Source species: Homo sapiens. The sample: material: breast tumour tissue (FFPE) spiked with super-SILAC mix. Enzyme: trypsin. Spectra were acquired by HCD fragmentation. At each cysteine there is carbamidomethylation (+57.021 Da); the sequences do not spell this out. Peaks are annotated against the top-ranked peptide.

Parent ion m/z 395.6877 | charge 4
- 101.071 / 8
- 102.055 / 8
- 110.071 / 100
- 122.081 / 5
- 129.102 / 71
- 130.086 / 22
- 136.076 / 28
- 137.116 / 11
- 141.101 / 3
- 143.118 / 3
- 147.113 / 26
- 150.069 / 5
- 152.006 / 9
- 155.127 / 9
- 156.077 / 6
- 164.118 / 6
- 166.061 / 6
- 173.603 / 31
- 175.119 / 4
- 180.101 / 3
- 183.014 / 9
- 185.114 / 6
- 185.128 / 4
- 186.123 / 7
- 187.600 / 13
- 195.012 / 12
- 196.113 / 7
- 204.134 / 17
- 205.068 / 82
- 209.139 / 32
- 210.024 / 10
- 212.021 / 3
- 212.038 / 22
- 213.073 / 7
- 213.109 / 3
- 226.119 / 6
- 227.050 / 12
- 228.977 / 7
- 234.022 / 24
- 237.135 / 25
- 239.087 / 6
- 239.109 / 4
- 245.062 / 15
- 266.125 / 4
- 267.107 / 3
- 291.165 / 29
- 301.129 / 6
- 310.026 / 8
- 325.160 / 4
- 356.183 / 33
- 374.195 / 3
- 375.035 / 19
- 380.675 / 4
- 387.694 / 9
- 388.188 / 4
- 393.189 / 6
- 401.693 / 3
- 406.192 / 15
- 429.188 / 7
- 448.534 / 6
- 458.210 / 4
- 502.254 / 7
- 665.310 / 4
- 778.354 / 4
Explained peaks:
mz,ion
147.113,y1 +K
204.134,y2 +G
291.165,y3 +S
406.192,y4 +D
325.160,y6++ +DK
778.354,y7 +E
458.210,y8++ +H
448.534,y11+++ +HQY
237.135,b2 +HV
374.195,b3 +H
187.600,b3++
502.254,b4 +Q
665.310,b5 +Y
401.693,b6++ +H
129.102,y1-H2O
130.086,y1-NH3
186.123,y2-H2O
388.188,y4-H2O
380.675,y7-H2O++
356.183,b3-H2O
209.139,a2
266.125,internal HQ
267.107,internal HE
301.129,internal YH
429.188,internal HQY
101.071,imm Q
102.055,imm E
110.071,imm H
136.076,imm Y
First choice: HVHQYHEDKDSGK
Conf.: 0.99
Could also be: none
Modified residues: none
Theoretical neutral mass: 1578.7175 Da
Bonds covered: 10 of 12
From protein: Endoplasmic reticulum lectin 1 (ERLEC1, Q96DZ1)
Position in protein: 361-373
Protein's organism: Homo sapiens
Neutral mass: 1578.722 Da